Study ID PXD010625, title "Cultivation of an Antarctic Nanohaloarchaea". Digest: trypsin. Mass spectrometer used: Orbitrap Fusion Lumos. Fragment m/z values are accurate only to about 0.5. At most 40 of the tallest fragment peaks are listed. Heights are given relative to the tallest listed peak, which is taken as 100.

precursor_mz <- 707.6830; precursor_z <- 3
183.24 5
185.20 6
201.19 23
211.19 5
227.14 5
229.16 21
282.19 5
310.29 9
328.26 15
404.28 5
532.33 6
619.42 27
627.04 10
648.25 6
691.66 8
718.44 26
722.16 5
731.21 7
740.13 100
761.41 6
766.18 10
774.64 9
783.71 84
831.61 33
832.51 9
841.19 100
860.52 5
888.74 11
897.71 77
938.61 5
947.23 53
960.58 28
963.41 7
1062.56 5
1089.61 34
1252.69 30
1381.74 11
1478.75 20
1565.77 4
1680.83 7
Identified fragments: 201.19: a2; 211.19: b2-H2O; 229.16: b2; 310.29: y5++ or b3-H2O; 328.26: b3; 404.28: y3; 532.33: y4; 619.42: y5; 627.04: y10++; 691.66: y11++; 718.44: y6; 740.13: y12++; 774.64: y13-H2O++; 783.71: y13++; 831.61: y7; 832.51: y7 iso1; 841.19: y14++; 888.74: y15-H2O++; 897.71: y15++; 947.23: y16++; 960.58: y8; 1089.61: y9; 1252.69: y10; 1381.74: y11; 1478.75: y12; 1565.77: y13; 1680.83: y14
Call: EVVLDSPEYEEIVSKNDR
Chance of being right: 99%
Alternatives: none close
Precursor mass error: -0.1 ppm; Share of listed intensity explained: 91%; Observed mass: 2120.027 Da